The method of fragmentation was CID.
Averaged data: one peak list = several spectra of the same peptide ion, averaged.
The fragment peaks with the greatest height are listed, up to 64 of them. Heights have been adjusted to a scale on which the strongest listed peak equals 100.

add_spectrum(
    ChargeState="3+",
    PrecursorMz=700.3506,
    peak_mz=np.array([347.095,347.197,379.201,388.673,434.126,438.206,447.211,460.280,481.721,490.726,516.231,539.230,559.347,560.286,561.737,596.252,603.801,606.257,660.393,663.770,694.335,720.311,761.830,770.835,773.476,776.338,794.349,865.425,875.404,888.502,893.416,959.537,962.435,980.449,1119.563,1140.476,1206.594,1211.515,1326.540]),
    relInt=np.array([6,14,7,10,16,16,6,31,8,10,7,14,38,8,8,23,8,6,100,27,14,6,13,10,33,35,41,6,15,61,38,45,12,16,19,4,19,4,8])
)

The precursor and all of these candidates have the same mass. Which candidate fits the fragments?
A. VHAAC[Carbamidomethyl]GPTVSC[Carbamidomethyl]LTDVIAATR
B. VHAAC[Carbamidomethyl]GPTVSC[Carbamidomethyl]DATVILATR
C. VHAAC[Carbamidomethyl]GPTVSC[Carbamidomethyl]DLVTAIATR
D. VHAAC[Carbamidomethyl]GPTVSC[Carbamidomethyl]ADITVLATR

Answer D: VHAAC[Carbamidomethyl]GPTVSC[Carbamidomethyl]ADITVLATR.

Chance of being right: 98%
Peak identities: 347.10 = internal-C[Carbamidomethyl]AD | 347.20 = y3 | 379.20 = b4 | 388.67 = b8-H2O 2+ | 434.13 = internal-SC[Carbamidomethyl]AD | 438.21 = b9-H2O 2+ | 447.21 = b9 2+ | 460.28 = y4 | 481.72 = b10-H2O 2+ | 490.73 = b10 2+ | 539.23 = b5 | 559.35 = y5 | 560.29 = y10 2+ | 561.74 = b11-H2O 2+ | 596.25 = b6 | 603.80 = y11 2+ | 606.26 = b12 2+ | 660.39 = y6 | 663.77 = b13 2+ | 694.34 = p-H2O 3+ | 720.31 = b14 2+ | 761.83 = b15-H2O 2+ | 770.84 = b15 2+ | 773.48 = y7 | 776.34 = b8-H2O | 794.35 = b8 | 865.43 = a9 | 875.40 = b9-H2O | 888.50 = y8 | 893.42 = b9 | 959.54 = y9 | 962.44 = b10-H2O | 980.45 = b10 | 1119.56 = y10 | 1140.48 = b11 | 1206.59 = y11 | 1211.52 = b12 | 1326.54 = b13